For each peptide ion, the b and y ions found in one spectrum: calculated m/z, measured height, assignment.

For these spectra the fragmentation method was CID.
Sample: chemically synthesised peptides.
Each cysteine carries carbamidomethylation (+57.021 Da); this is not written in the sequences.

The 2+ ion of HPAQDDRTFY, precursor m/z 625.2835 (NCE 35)
182.081;6 = y1
235.119;480 = b2
306.156;10 = b3
329.150;16 = y2
351.166;1 = y5(2+)
408.680;2 = y6(2+)
410.688;11 = b7(2+)
430.197;10 = y3
434.215;10 = b4
461.212;9 = b8(2+)
472.709;8 = y7(2+)
508.228;4 = y8(2+)
534.747;163 = b9(2+)
549.242;78 = b5
556.754;999 = y9(2+)
586.298;107 = y4
664.269;32 = b6
701.325;264 = y5
816.352;51 = y6
820.370;6 = b7
921.417;2 = b8
944.411;197 = y7
1015.448;729 = y8
1068.486;3 = b9
1112.501;176 = y9

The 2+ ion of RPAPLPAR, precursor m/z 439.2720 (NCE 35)
175.119;364 = y1
228.650;16 = y4(2+)
246.156;8 = y2
254.161;121 = b2
268.171;3 = b5(2+)
277.176;58 = y5(2+)
312.695;18 = y6(2+)
316.698;35 = b6(2+)
325.198;57 = b3
343.209;88 = y3
352.216;13 = b7(2+)
361.221;104 = y7(2+)
456.293;16 = y4
535.335;467 = b5
553.346;249 = y5
624.383;181 = y6
632.388;14 = b6
703.425;496 = b7
721.436;999 = y7

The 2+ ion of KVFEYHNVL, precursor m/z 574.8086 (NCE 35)
228.171;18 = b2
231.170;17 = y2
323.171;2 = y5(2+)
334.176;1 = b5(2+)
345.213;14 = y3
375.239;15 = b3
402.706;29 = b6(2+)
459.727;630 = b7(2+)
461.227;11 = y7(2+)
482.272;52 = y4
504.282;53 = b4
509.261;999 = b8(2+)
645.336;54 = y5
667.345;38 = b5
774.378;22 = y6
804.404;95 = b6
918.447;43 = b7
921.446;100 = y7
1017.515;16 = b8
1020.515;77 = y8

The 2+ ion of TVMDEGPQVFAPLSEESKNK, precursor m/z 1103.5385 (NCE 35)
332.164;3 = b3
389.251;14 = y3
447.191;11 = b4
476.283;71 = y4
551.791;3 = y10(2+)
576.233;31 = b5
605.325;65 = y5
625.325;12 = y11(2+)
633.255;18 = b6
730.308;16 = b7
734.368;35 = y6
787.415;83 = y14(2+)
815.925;156 = y15(2+)
821.400;165 = y7
858.366;55 = b8
880.447;348 = y16(2+)
934.484;28 = y8
957.435;148 = b9
973.464;21 = b18(2+)
1003.480;282 = y18(2+)
1030.486;19 = b19(2+)
1031.537;999 = y9
1053.015;7 = y19(2+)
1104.503;3 = b10
1175.540;111 = b11
1249.642;735 = y11
1272.593;8 = b12
1348.711;199 = y12
1385.677;24 = b13
1472.709;5 = b14
1476.769;9 = y13
1573.822;196 = y14
1601.752;22 = b15
1630.844;202 = y15
1730.794;26 = b16
1759.886;14 = y16
1817.826;4 = b17
1874.913;13 = y17
1945.921;13 = b18

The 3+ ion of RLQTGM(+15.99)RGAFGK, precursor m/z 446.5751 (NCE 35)
147.113;45 = y1
176.105;1 = y3(2+)
199.629;6 = b3(2+)
204.134;49 = y2
211.624;4 = y4(2+)
240.134;2 = y5(2+)
250.153;3 = b4(2+)
270.192;25 = b2
278.664;3 = b5(2+)
318.185;8 = y6(2+)
351.203;32 = y3
352.181;8 = b6(2+)
398.251;39 = b3
420.213;428 = y8(2+)
422.240;11 = y4
430.232;57 = b7(2+)
458.743;9 = b8(2+)
470.737;14 = y9(2+)
479.261;44 = y5
494.261;81 = b9(2+)
499.299;16 = b4
534.766;10 = y10(2+)
556.320;94 = b5
567.795;192 = b10(2+)
591.308;44 = y11(2+)
596.306;999 = b11(2+)
635.362;3 = y6
703.356;5 = b6
782.398;2 = y7
839.419;1 = y8
859.457;2 = b7
916.478;1 = b8
940.467;2 = y9
987.515;1 = b9
1068.526;1 = y10
1134.584;1 = b10

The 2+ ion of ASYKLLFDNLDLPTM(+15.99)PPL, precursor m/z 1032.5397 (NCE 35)
322.140;1 = b3
326.207;435 = y3
450.235;9 = b4
473.243;58 = y4
563.319;28 = b5
574.291;14 = y5
583.316;1 = b10(2+)
671.343;929 = y6
676.403;85 = b6
697.372;2 = b12(2+)
745.898;2 = b13(2+)
784.427;146 = y7
796.422;9 = b14(2+)
823.471;113 = b7
869.940;37 = b15(2+)
871.974;7 = y15(2+)
899.454;86 = y8
938.498;67 = b8
997.021;5 = y17(2+)
1012.538;42 = y9
1052.541;22 = b9
1126.581;44 = y10
1165.625;130 = b10
1241.608;56 = y11
1280.652;168 = b11
1388.677;58 = y12
1393.736;999 = b12
1490.789;7 = b13
1501.761;16 = y13
1591.837;42 = b14
1614.845;10 = y14
1738.872;469 = b15
1742.940;8 = y15

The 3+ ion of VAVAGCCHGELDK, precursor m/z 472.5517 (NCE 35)
147.113;3 = y1
171.113;125 = b2
188.116;1 = y3(2+)
262.140;3 = y2
270.181;52 = b3
281.148;1 = y5(2+)
341.218;39 = b4
349.677;2 = y6(2+)
375.224;5 = y3
398.240;4 = b5
428.184;5 = b8(2+)
429.692;7 = y7(2+)
504.266;2 = y4
509.708;14 = y8(2+)
521.216;3 = b10(2+)
538.218;342 = y9(2+)
558.270;4 = b6
561.288;6 = y5
573.737;333 = y10(2+)
577.758;3 = b11(2+)
623.271;999 = y11(2+)
635.271;12 = b12(2+)
658.790;264 = y12(2+)
698.347;4 = y6
718.301;2 = b7
858.377;2 = y7
912.381;1 = b9
1018.408;1 = y8
1075.430;1 = y9
1154.508;1 = b11

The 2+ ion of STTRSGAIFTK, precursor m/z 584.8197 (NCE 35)
189.087;9 = b2
248.160;326 = y2
267.138;1 = b5(2+)
318.689;1 = y6(2+)
331.167;3 = b7(2+)
362.205;10 = y7(2+)
387.709;18 = b8(2+)
395.229;412 = y3
440.256;14 = y8(2+)
446.236;96 = b4
461.243;14 = b9(2+)
490.780;75 = y9(2+)
508.313;99 = y4
511.767;116 = b10(2+)
533.268;30 = b5
541.304;24 = y10(2+)
579.350;9 = y5
590.289;15 = b6
636.372;43 = y6
661.326;229 = b7
723.404;114 = y7
774.410;999 = b8
879.505;17 = y8
921.479;964 = b9
980.552;28 = y9
1022.527;466 = b10

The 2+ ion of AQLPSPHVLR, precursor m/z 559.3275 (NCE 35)
175.119;26 = y1
200.103;211 = b2
288.203;44 = y2
311.195;22 = y5(2+)
313.187;191 = b3
354.711;4 = y6(2+)
366.195;3 = b7(2+)
387.271;15 = y3
403.238;76 = y7(2+)
410.240;17 = b4
415.730;5 = b8(2+)
459.780;349 = y8(2+)
472.272;38 = b9(2+)
497.272;19 = b5
523.809;21 = y9(2+)
524.330;21 = y4
594.325;2 = b6
621.383;61 = y5
708.415;35 = y6
731.383;14 = b7
805.468;999 = y7
830.452;48 = b8
918.552;139 = y8
943.536;44 = b9

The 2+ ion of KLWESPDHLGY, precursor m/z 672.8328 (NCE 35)
239.103;26 = y2
242.186;40 = b2
322.674;5 = b5(2+)
351.166;3 = y6(2+)
352.187;64 = y3
371.200;5 = b6(2+)
394.682;7 = y7(2+)
428.266;69 = b3
428.714;69 = b7(2+)
459.204;2 = y8(2+)
489.246;145 = y4
497.243;999 = b8(2+)
552.243;20 = y9(2+)
553.785;830 = b9(2+)
557.308;148 = b4
582.296;683 = b10(2+)
604.273;24 = y5
608.785;33 = y10(2+)
644.340;127 = b5
701.325;257 = y6
741.393;13 = b6
788.357;398 = y7
856.420;273 = b7
917.400;140 = y8
993.479;384 = b8
1103.479;418 = y9
1106.563;33 = b9
1163.584;10 = b10
1216.563;217 = y10

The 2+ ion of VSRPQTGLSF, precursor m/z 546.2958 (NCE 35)
166.086;101 = y1
187.108;11 = b2
253.118;429 = y2
284.664;1 = b5(2+)
335.188;1 = b6(2+)
343.209;196 = b3
363.698;8 = b7(2+)
366.202;18 = y3
420.240;162 = b8(2+)
423.224;23 = y4
440.262;4 = b4
453.246;11 = y8(2+)
463.756;999 = b9(2+)
496.762;24 = y9(2+)
524.271;89 = y5
568.320;114 = b5
652.330;6 = y6
669.368;86 = b6
726.389;63 = b7
749.383;204 = y7
839.473;769 = b8
905.484;41 = y8
926.505;209 = b9
992.516;17 = y9

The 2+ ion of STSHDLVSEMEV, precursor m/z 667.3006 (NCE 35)
189.087;1 = b2
247.129;27 = y2
276.119;5 = b3
378.169;59 = y3
413.178;18 = b4
414.198;13 = b8(2+)
507.212;34 = y4
528.205;29 = b5
529.745;4 = y9(2+)
544.240;85 = b10(2+)
573.261;41 = y10(2+)
594.244;311 = y5
608.761;999 = b11(2+)
641.289;126 = b6
693.312;38 = y6
740.357;377 = b7
806.396;16 = y7
827.389;77 = b8
921.423;31 = y8
956.432;198 = b9
1087.472;287 = b10
1145.514;13 = y10
1216.515;36 = b11

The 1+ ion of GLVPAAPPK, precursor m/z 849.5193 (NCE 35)
244.166;32 = y2
270.181;2 = b3
341.218;999 = y3
367.234;39 = b4
412.255;108 = y4
438.271;22 = b5
483.293;5 = y5
509.308;231 = b6
580.345;803 = y6
606.361;70 = b7
679.414;49 = y7
703.414;26 = b8